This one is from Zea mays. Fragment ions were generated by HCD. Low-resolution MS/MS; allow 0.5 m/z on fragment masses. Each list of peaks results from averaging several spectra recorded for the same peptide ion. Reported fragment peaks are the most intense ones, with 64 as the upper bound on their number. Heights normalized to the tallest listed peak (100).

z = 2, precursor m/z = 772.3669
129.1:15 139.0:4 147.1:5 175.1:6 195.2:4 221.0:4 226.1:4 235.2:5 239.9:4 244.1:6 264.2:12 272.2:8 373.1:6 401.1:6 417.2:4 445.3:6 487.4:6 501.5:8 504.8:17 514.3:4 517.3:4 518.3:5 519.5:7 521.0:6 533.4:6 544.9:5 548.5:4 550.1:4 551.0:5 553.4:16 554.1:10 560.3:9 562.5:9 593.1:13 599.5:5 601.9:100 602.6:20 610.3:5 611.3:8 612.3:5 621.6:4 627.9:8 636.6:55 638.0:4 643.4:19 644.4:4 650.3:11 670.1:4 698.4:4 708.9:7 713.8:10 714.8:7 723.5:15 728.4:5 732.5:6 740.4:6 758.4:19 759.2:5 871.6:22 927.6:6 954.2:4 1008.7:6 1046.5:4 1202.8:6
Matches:
* SSS(+79.97)PPHLDGVSKPR - 55%
* S(+79.97)SSPPHLDGVSKPR - 30%
* SS(+79.97)SPPHLDGVSKPR - 10%
Assigned peaks (best match): y2 (272.2), y4 (487.4), y6 (643.4), y7 (758.4), y8 (871.6), y9 (1008.7), y9²⁺ (504.8), y10²⁺ (553.4), y11 (1202.8), y11²⁺ (601.9), y7-H2O (740.4), b3-H3PO4 (244.1), b5-H2O (518.3), b11-H3PO4 (1046.5), a2 (147.1), b13-H3PO4²⁺ or y12-H3PO4²⁺ (636.6), precursor-H3PO4²⁺ (723.5), y6 M+1 (644.4), y7 M+1 (759.2)